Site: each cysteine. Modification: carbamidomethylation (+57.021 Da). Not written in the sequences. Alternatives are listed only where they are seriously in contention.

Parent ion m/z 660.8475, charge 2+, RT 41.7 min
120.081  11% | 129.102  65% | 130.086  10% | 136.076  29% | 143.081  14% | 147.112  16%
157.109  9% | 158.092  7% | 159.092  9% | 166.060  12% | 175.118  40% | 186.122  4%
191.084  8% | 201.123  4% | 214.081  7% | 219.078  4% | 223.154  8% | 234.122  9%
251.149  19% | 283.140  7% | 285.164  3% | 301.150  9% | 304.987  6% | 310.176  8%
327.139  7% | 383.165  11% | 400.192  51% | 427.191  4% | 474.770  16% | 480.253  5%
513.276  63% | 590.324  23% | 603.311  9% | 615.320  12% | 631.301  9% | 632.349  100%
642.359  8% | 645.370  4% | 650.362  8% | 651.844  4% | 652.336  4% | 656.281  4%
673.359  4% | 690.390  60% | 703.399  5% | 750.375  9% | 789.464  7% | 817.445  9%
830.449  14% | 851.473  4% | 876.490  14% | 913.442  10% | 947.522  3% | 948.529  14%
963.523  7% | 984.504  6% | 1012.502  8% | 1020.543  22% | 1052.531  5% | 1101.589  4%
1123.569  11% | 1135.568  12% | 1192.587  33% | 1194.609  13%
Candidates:
- KGDGSSVPLSFAR, 0.99
Error: -2.2 ppm; Matched intensity: 30%; Bonds covered: 9 of 12; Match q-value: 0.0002; Neutral mass: 1319.680 Da; Order taken from the database: P8-L9, S10-A12
Fragment assignments:
| m/z | ion |
|---|---|
| 120.081 | imm F |
| 157.109 | y1-H2O |
| 158.092 | y1-NH3 |
| 175.118 | y1 |
| 186.122 | b2 |
| 283.140 | b3-H2O |
| 301.150 | b3 |
| 427.191 | b5-H2O |
| 480.253 | y4 |
| 603.311 | a7 |
| 631.301 | b7 |
| 651.844 | precursor-H2O 2+ |
| 652.336 | precursor-NH3 2+ |
| 673.359 | y6-NH3 |
| 690.390 | y6 |
| 789.464 | y7 |
| 876.490 | y8 |
| 963.523 | y9 |
| 1020.543 | y10 |
| 1135.568 | y11 |
| 1192.587 | y12 |

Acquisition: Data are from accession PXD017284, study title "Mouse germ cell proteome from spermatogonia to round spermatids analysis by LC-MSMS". Sample species: Mus musculus. Experimental condition: material: male germ cells; fraction: fraction 4. The peptides result from digestion with trypsin. Instrument used: Q Exactive HF. Fragmentation used: HCD.